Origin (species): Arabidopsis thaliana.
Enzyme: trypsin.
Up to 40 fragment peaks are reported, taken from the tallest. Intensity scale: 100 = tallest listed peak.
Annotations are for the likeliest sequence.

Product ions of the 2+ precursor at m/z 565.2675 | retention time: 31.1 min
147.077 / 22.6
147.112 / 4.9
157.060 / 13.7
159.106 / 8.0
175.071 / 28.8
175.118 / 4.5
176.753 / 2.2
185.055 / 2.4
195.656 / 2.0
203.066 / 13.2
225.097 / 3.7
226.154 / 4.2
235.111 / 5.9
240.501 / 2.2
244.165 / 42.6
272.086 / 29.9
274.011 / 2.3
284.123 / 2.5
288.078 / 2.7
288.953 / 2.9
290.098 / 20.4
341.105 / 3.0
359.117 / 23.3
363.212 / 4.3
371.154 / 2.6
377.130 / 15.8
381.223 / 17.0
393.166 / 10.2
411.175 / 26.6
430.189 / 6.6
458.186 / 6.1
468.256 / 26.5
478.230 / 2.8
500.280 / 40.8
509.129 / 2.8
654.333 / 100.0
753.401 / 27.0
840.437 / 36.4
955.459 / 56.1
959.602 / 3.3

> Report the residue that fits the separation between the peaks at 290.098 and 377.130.
It works out to 87.032, which fits serine (S) (residue mass 87.032).

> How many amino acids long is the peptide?
10 residues long.

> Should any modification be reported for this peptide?
No reportable modification.

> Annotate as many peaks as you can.
y5 = 654.333 | y8 = 955.459 | y2 = 244.165 | y7 = 840.437 | b3-H2O = 272.086 | b2 = 175.071 | y6 = 753.401 | int WSH = 411.175 | y4 = 468.256 | b4-H2O = 359.117 | a2 = 147.077 | b3 = 290.098 | y3 = 381.223 | b4 = 377.130 | b2-H2O = 157.060 | int SD = 203.066 | int WSH-H2O = 393.166 | b5-H2O = 458.186 | y1 = 147.112 | y3-H2O = 363.212 | y2-H2O = 226.154 | int SH = 225.097 | y8 2+ = 478.230 | int SD-H2O = 185.055

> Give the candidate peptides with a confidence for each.
SSDSVWSHPK
Probability correct: 0.99

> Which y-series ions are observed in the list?
y1, y2, y3, y4, y5, y6, y7 and y8.

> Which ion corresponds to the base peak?
The identity of the m/z 654.333 peak is y5: the last 5 residues (WSHPK), charge 1+.

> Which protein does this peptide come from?
Protein ESSENTIAL FOR POTEXVIRUS ACCUMULATION 1 (EXA1, Q9FMM3), residues 483 to 492 (other genes whose proteins hold it: 4).